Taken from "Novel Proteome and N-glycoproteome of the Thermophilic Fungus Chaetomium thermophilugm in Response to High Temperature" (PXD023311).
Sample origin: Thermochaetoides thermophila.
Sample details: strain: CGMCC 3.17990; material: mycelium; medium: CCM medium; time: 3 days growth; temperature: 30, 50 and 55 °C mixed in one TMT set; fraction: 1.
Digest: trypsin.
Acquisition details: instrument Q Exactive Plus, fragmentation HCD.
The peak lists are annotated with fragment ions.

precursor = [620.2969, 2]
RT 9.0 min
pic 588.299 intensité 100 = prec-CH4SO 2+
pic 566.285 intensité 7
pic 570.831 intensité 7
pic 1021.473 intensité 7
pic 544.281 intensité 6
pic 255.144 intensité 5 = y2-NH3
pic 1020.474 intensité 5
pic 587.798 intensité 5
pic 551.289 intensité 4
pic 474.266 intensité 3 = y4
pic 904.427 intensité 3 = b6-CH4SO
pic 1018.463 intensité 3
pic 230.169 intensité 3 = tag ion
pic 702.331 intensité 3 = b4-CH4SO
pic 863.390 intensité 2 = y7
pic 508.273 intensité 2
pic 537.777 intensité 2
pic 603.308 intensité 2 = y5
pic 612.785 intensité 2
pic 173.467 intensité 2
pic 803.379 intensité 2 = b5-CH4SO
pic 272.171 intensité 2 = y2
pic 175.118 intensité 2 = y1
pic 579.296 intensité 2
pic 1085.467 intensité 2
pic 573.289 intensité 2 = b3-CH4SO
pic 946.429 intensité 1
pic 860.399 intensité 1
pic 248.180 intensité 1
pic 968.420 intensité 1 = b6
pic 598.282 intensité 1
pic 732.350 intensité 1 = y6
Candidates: {"[+229.1629]-M[+15.9949]MEETTPR": "85%"}
Chemical formula: C47[13C]4H87N12[15N]O18S2; Share of listed intensity explained: 69%; Bonds covered: 6 of 7; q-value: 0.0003; Protein: Putative transporter protein (CTHT_0019260, G0S312); Precursor neutral mass: 1238.579 Da